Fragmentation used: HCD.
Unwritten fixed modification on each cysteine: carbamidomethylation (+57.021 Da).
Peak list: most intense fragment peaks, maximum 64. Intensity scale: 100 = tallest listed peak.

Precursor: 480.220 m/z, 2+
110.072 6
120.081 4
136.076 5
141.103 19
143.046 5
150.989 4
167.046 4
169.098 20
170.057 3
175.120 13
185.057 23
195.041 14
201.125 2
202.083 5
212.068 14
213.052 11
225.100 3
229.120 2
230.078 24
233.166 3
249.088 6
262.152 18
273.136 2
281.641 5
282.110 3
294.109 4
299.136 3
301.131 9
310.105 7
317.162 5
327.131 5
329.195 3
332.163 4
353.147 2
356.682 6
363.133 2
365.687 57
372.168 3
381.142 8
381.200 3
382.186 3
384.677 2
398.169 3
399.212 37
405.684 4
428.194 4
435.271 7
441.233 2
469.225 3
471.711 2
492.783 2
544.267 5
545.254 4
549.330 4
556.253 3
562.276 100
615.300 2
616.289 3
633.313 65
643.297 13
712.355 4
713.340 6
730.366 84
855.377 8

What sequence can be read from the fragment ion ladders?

Precursor m/z = 480.220, charge = 2+, neutral mass = 958.425 Da.

The y ladder begins at 19.018 (water plus a proton) and is read from the C-terminus:
y1 175.120: +156.102 = R
y2 262.152: +87.032 = S
y3 399.212: +137.060 = H
y4 562.276: +163.064 = Y
y5 633.313: +71.037 = A
y6 730.366: +97.053 = P
Intact peptide (MH+) less the final y ion: 229.07 = a gap consistent with D + N

Reading the b ions from the N-terminus, with a proton (1.007) as the start:
b2 230.078: +229.071 = a gap consistent with D + N
b3 327.131: +97.053 = P
b4 398.169: +71.038 = A

Combined: <gap 229.071>PAYHSR. These steps give only the mass of each gap.

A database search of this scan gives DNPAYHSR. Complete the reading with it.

229.071: DN, 229.070 by calculation
Its calculated mass is 958.426 Da, and the precursor gives 958.425.

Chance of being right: 0.99
Assignments:
mz,ion
175.120,y1
262.152,y2
399.212,y3
562.276,y4
281.641,y4(2+)
633.313,y5
317.162,y5(2+)
730.366,y6
365.687,y6(2+)
230.078,b2
327.131,b3
398.169,b4
381.200,y3-18
382.186,y3-17
544.267,y4-18
545.254,y4-17
615.300,y5-18
616.289,y5-17
712.355,y6-18
713.340,y6-17
356.682,y6-18(2+)
212.068,b2-18
213.052,b2-17
310.105,b3-17
381.142,b4-17
202.083,a2
299.136,a3
471.711,precursor-17(2+)
141.103,PA-28 internal
169.098,PA internal
225.100,HS internal
273.136,YH-28 internal
301.131,YH internal
332.163,PAY internal
372.168,AYH internal
469.225,PAYH internal
556.253,PAYHS internal
110.072,immonium H
136.076,immonium Y